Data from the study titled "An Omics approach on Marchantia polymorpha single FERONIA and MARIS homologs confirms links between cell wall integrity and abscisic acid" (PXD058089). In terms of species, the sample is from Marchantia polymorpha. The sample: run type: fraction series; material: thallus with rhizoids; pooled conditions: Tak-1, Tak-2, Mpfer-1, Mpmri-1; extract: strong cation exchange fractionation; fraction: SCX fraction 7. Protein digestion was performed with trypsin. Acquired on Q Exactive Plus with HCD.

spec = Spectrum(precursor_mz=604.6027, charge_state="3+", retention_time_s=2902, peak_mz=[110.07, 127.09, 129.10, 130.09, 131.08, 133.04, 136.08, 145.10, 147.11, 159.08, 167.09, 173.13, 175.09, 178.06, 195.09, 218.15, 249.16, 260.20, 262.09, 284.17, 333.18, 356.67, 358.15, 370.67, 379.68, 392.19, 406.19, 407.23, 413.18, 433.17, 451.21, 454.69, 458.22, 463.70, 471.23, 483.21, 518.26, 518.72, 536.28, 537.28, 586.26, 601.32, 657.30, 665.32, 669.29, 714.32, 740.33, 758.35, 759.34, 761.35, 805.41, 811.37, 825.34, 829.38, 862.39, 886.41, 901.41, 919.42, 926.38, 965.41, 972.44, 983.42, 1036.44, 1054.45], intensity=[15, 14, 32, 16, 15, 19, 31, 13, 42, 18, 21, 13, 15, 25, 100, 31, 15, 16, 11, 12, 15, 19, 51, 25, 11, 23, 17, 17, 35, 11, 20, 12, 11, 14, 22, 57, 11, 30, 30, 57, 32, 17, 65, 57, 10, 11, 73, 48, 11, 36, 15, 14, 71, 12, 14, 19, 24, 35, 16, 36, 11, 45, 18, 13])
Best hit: GHYLN(+0.98)ATAGTC(+57.02)EEM(+15.99)LK, 99%
Mods: deamidation on N5, carbamidomethylation on C11 and oxidation on M14; Calculated monoisotopic mass: 1810.7866 Da; Precursor mass error: -0.2 ppm; Source protein: Ribulose bisphosphate carboxylase large chain (rbcL, P06292); Organism: Marchantia polymorpha; Measured neutral mass: 1810.786 Da
Interpreted peaks: 195.09 b2+ | 740.33 b7-H2O+ | 825.34 y6+ | 657.30 b6+ | 665.32 y5+ | 483.21 y8-H2O++ | 358.15 b3+ | 758.35 b7+ | 983.42 y8+ | 147.11 y1+ | 761.35 y6-CH4SO+ | 965.41 y8-H2O+ | 413.18 y6++ | 919.42 y8-CH4SO+ | 586.26 b5+ | 129.10 y1-H2O+ | 136.08 Imm-Y | 518.72 y9-H2O++ | 536.28 y4+ | 370.67 b7-H2O++ | 471.23 b4+ | 167.09 a2+ | 133.04 Imm-C(cam) | 886.41 b9+ | 159.08 int. GT | 1036.44 y9-H2O+ | 407.23 y3+ | 406.19 b8-H2O++ | 601.32 y5-CH4SO+ | 130.09 y1-NH3+ | 260.20 y2+ | 926.38 y7+ | 110.07 Imm-H | 131.08 int. GT-CO | 862.39 y7-CH4SO+ | 463.70 y7++ | 811.37 b8-H2O+ | 1054.45 y9+ | 829.38 b8+ | 454.69 y7-H2O++ | 518.26 y4-H2O+ | 262.09 int. TC(+57.02) | 379.68 b7++